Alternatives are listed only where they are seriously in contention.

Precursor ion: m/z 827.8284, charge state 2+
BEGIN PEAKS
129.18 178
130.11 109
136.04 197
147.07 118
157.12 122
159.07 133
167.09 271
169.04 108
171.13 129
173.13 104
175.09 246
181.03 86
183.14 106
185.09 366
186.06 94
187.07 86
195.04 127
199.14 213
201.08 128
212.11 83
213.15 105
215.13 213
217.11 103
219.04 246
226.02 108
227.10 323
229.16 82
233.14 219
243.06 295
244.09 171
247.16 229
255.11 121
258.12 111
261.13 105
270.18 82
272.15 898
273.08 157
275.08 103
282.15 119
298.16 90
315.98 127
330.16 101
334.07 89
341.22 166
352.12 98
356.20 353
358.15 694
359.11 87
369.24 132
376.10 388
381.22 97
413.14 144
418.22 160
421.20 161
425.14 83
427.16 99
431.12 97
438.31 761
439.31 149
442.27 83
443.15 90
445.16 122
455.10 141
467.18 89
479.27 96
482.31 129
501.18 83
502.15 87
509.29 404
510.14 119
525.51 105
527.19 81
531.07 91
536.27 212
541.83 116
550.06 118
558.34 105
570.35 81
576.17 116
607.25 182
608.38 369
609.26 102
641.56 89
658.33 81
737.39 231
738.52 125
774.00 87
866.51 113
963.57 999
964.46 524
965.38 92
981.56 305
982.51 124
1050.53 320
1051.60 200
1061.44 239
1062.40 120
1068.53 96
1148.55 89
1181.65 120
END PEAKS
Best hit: EMDMSPEEVAPS(ph)PR [secure]
Mods: phosphorylation on S12
Elemental formula: C64H104N17O28PS2
Monoisotopic mass: 1653.6416 Da
Explained intensity: 47%
Organism: Mus musculus
Measured neutral mass: 1653.642 Da
Fragment ions:
y9-H3PO4: 963.57
y2: 272.15
y4-H3PO4: 438.31
b3-H2O: 358.15
y5-H3PO4: 509.29
b3: 376.10
y6-H3PO4: 608.38
y10-H3PO4: 1050.53
b2-H2O: 243.06
y1: 175.09
y9: 1061.44
y7-H3PO4: 737.39
a2: 233.14
y4: 536.27
y10-H3PO4 M+1: 1051.60
y5: 607.25
y3-H3PO4: 341.22
y7²⁺: 418.22
y4-H3PO4 M+1: 439.31
y7-H3PO4 M+1: 738.52
y1-H2O: 157.12
y2-NH3: 255.11
y11-H3PO4: 1181.65
y9 M+1: 1062.40
y5-H3PO4 M+1: 510.14
b5-H2O: 576.17
y8-H3PO4: 866.51
b2: 261.13
y6-H3PO4 M+1: 609.26
y10: 1148.55
b3-H2O M+1: 359.11

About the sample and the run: The biological material was derived from Mus musculus. Data acquired on Orbitrap Fusion Lumos. The fragment scans are low resolution (about ±0.5 m/z).